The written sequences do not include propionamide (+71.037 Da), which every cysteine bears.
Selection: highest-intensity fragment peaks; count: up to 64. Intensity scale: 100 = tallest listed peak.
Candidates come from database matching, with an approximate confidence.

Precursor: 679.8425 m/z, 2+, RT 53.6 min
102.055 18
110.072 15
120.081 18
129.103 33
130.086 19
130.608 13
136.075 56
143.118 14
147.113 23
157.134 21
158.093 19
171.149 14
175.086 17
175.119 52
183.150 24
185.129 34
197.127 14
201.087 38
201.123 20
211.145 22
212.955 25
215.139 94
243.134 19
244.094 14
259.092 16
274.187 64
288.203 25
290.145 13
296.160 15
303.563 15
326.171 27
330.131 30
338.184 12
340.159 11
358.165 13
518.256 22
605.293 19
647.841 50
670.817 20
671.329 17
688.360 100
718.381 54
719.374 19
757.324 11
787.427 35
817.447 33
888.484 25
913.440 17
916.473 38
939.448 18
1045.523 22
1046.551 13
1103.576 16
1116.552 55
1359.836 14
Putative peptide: EIAEEVGLEVDR - near certain, 99%
Formula: C57H95N15O23 | Precursor error: -1.5 ppm | Matched intensity: 37% | Bond coverage: 8 of 11 | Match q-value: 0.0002 | Organism: Bos taurus | Neutral mass: 1357.670 Da | Order not shown by the fragments: E1-I2, G7-L8, E9-V10
Annotated peaks: 102.055 a1, 158.093 y1-NH3, 175.119 y1, 215.139 a2, 243.134 b2, 290.145 y2, 296.160 b3-H2O, 330.131 internal AEE, 518.256 y4, 671.329 b6, 688.360 y6, 787.427 y7, 916.473 y8, 1045.523 y9, 1116.552 y10

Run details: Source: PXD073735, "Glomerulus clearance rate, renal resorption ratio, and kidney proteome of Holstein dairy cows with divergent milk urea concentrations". Biological source: Bos taurus. Sample details: strain: German Holstein; material: kidney cortex and medulla; medium: total mixed ration, 15% crude protein. The protein sample was treated with trypsin for digestion. Instrument for these spectra: Q Exactive HF.